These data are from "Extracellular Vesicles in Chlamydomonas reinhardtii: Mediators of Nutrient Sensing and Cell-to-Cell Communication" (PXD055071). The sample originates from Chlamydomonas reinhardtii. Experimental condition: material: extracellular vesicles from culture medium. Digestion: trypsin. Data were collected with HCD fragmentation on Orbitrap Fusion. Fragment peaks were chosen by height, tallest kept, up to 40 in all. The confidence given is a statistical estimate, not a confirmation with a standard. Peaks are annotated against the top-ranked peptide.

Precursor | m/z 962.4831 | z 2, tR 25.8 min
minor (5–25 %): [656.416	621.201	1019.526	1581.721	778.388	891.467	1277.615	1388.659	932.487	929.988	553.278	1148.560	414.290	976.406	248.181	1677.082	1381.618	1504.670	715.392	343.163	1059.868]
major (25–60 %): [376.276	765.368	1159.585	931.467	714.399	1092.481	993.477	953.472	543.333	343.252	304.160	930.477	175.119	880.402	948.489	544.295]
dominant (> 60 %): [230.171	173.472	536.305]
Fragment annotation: y1 at 376.276, y2 at 536.305, y5 at 765.368, y6 at 880.402, y7 at 993.477, y10 at 1381.618, y12 at 1581.721, b1 at 343.252, b2 at 414.290, b3 at 543.333, b4 at 656.416, b6 at 931.467, b8 at 1159.585, b11 at 1388.659, parent-H2O++ at 953.472, int. IDGG at 343.163, whole tag at 230.171
Shortlist:
* [TMT6plex]-LAELC[Carbamidomethyl]DIDGGN[Deamidated]C[Carbamidomethyl]K[TMT6plex]	near certain, 98%
Formula: C74[13C]8H136N18[15N]2O28S2 | Calculated mass: 1922.9483 Da | Mass error: +1.7 ppm | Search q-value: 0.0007 | Precursor neutral mass: 1922.952 Da